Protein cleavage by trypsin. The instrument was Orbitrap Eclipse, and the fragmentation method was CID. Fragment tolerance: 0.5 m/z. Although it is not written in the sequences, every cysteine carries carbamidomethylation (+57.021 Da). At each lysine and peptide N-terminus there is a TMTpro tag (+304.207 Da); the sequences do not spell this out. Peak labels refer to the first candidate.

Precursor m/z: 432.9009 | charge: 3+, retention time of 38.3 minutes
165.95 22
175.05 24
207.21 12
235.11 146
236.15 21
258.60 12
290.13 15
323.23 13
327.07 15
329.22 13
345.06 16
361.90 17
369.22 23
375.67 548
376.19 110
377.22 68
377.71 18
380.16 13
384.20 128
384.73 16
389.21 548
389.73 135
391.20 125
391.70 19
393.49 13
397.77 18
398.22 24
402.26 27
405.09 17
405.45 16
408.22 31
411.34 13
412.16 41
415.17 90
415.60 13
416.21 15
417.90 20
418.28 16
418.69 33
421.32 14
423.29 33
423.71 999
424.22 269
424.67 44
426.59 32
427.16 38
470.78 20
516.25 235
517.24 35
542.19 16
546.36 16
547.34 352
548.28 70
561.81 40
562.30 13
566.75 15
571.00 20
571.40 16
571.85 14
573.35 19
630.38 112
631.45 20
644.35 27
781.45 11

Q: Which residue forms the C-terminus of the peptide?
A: Arginine [R].

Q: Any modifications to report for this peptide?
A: No, none.

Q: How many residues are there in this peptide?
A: 8 residues in total.

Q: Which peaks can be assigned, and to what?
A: 175.05 = y1 +R; 516.25 = y4 +PED; 375.67 = y6++ +PH; 547.34 = b2 +LE; 644.35 = b3 +P; 391.20 = b4++ +H; 561.81 = b7++ +PED; 402.26 = y3-NH3; 517.24 = y4 13C; 548.28 = b2 13C

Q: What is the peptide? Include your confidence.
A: LEPHPEDR (99%)